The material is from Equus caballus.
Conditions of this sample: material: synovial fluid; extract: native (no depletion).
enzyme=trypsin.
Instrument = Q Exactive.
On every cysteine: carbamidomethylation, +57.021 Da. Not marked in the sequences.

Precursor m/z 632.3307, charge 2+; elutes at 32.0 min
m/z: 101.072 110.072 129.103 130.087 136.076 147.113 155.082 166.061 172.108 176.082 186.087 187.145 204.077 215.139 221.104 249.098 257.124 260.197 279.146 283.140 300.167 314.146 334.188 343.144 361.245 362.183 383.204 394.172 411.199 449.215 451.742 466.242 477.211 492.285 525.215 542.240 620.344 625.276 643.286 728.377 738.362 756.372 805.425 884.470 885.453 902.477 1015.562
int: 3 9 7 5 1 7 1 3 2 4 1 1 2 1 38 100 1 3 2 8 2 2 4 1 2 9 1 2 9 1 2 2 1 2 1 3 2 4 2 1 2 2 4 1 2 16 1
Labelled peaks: {"y1 +K": 147.113, "y2 +L": 260.197, "y3 +T": 361.245, "y4 +M": 492.285, "y5 +Q": 620.344, "y7 +GQ": 805.425, "y8 +P": 902.477, "y8^2": 451.742, "y9 +L": 1015.562, "b2 +(pyro)-QH": 249.098, "b3 +L": 362.183, "y1-H2O": 129.103, "y1-NH3": 130.087, "y8-H2O": 884.470, "y8-NH3": 885.453, "b6-NH3^2": 314.146, "a2": 221.104, "a3": 334.188, "internal-PG": 155.082, "internal-GQ": 186.087, "internal-TL-CO": 187.145, "internal-TL": 215.139, "internal-QQ": 257.124, "internal-PGQ": 283.140, "internal-PGQQ": 411.199, "internal-PGQQM": 542.240, "internal-PGQQMT": 643.286, "immonium Q": 101.072, "immonium H": 110.072}
Sequence: (pyro)-QHLPGQQMTLK, secure
PTMs: cyclisation to pyroglutamate on the N-terminus; Chemical formula: C55H90N16O16S; Theoretical neutral mass: 1262.6441 Da; Intensity explained: 88%; Bonds covered: 8 of 10; Taxon: Equus caballus; Order not fixed by the main ion series: Q1-H2, G5-Q6